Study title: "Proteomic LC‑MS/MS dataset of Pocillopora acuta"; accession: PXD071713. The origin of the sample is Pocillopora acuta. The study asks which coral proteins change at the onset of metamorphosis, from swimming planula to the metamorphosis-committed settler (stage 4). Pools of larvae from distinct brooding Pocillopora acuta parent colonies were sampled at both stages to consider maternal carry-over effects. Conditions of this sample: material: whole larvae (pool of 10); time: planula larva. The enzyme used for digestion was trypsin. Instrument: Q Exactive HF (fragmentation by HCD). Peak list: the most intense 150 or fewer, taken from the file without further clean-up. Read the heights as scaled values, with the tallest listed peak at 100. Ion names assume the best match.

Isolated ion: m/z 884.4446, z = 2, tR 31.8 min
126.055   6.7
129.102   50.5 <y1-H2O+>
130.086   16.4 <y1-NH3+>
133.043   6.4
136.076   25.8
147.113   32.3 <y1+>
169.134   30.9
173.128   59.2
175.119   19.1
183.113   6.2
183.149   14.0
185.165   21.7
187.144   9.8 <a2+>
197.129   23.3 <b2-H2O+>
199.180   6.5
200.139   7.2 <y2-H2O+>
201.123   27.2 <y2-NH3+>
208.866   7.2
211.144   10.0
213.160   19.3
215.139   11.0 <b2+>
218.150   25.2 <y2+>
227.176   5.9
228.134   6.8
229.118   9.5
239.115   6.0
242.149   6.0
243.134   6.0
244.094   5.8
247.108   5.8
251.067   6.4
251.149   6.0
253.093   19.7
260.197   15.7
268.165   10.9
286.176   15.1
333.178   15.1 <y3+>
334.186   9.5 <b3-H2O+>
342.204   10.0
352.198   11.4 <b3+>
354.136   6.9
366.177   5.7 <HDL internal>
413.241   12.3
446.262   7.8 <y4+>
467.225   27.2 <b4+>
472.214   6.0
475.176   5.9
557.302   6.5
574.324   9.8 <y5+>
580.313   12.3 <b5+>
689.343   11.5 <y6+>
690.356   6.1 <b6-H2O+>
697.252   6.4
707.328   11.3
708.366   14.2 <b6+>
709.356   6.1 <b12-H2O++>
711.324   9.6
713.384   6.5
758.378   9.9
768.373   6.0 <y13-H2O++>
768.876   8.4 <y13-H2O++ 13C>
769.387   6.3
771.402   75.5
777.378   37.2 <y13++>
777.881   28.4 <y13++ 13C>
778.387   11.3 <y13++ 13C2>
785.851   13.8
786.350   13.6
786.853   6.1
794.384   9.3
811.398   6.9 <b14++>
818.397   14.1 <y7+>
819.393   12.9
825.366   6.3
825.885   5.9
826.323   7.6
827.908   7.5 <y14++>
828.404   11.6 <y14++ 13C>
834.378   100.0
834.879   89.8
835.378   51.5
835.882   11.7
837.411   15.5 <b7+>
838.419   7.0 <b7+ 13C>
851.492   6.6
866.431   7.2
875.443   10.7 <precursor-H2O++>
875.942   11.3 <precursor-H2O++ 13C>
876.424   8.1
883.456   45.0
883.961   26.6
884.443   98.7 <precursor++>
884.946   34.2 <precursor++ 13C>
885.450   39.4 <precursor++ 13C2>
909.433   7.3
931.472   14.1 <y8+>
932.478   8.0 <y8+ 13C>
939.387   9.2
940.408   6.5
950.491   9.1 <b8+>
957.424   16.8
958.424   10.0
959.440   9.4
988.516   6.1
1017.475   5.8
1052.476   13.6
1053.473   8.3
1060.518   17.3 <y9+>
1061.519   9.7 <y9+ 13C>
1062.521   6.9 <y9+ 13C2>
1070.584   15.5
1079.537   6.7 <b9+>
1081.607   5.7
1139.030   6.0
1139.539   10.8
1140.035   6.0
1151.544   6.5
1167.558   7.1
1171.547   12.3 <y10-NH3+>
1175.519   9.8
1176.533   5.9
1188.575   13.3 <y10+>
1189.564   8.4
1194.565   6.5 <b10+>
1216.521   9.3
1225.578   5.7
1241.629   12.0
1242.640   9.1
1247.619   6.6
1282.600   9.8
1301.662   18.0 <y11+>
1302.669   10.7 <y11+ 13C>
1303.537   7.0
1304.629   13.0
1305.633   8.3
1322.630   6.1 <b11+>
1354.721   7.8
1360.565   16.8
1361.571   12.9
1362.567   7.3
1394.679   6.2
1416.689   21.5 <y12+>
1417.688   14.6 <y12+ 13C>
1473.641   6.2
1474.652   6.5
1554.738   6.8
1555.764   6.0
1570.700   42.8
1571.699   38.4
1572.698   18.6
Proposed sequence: LTHDLQEIEDQLDAK
How sure: 99%
Mods: none; Error: +3.4 ppm; Order not shown by the fragments: none